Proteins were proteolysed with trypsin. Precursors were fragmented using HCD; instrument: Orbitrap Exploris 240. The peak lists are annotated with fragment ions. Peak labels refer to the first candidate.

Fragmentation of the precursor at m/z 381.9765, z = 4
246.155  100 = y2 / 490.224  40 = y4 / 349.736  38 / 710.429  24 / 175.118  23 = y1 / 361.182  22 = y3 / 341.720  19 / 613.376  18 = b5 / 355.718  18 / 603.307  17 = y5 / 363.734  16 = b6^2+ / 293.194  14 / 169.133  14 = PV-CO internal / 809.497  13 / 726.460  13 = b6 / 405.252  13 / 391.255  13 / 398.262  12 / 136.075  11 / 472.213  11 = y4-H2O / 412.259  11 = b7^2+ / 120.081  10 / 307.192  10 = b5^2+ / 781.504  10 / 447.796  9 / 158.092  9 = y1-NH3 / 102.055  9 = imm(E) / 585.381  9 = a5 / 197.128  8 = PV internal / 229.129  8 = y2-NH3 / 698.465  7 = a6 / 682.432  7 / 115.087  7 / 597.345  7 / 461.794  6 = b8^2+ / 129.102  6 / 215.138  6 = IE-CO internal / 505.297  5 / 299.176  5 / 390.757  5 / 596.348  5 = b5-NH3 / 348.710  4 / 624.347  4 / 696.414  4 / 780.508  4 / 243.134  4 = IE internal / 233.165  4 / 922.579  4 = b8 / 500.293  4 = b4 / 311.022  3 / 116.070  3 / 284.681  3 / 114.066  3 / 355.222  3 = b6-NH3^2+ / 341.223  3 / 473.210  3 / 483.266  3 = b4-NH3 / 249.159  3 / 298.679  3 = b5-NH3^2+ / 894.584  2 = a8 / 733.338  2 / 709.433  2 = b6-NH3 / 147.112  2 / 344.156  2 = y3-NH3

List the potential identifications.
KRTNIIPVIEDAR (fairly high); alternatively KRTNIIPVLEDAR (very low)
These differ only by I and L, which have the same mass.

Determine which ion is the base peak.
The peak at m/z 246.155 is assigned to y2, which represents the last 2 residues (AR), charge 1+.

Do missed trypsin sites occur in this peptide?
Missed cleavages: 2; C-terminal to K1 and R2.